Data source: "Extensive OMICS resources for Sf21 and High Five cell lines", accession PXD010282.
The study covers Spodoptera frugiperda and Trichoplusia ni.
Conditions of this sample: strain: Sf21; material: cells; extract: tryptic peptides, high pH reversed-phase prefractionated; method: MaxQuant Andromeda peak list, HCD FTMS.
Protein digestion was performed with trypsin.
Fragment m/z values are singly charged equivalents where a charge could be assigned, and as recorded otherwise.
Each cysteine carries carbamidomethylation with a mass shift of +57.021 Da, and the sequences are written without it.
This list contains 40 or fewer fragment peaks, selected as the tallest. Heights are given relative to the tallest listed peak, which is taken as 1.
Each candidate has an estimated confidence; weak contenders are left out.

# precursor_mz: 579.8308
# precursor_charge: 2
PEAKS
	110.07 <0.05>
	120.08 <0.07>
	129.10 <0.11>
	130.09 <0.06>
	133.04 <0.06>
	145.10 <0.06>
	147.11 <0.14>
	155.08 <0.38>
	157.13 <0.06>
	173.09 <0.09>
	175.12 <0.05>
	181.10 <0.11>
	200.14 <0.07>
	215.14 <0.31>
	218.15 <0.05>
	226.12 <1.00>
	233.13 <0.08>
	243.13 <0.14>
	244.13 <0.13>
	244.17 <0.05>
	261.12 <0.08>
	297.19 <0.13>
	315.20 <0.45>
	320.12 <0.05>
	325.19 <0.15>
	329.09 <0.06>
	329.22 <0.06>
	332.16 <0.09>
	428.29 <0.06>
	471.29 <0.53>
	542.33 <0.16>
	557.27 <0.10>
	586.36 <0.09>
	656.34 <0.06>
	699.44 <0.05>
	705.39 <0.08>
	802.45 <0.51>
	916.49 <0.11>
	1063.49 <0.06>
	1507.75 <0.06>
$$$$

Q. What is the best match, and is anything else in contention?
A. ATALPYAPGAVK
Reliability: high, 98%

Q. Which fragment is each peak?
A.
ion	m/z
y1-H2O	129.10
y1-NH3	130.09
a2	145.10
y1	147.11
b2-H2O	155.08
b2	173.09
b3-H2O	226.12
internal PY-CO	233.13
b3	244.13
internal PY	261.12
internal PGAV	325.19
internal PYA	332.16
y5	471.29
y6	542.33
internal PYAPGA	557.27
y7	705.39
y8	802.45

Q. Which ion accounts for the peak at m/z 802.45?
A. m/z 802.45 = y8; the last 8 residues (PYAPGAVK), charge 1+.

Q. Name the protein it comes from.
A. Replication factor C subunit 1 (SFRICE_016820, A0A2H1VJ44, Spodoptera frugiperda), residues 1080 to 1091; the same sequence is also encoded elsewhere (other genes: 2).

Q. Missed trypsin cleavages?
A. No missed cleavages.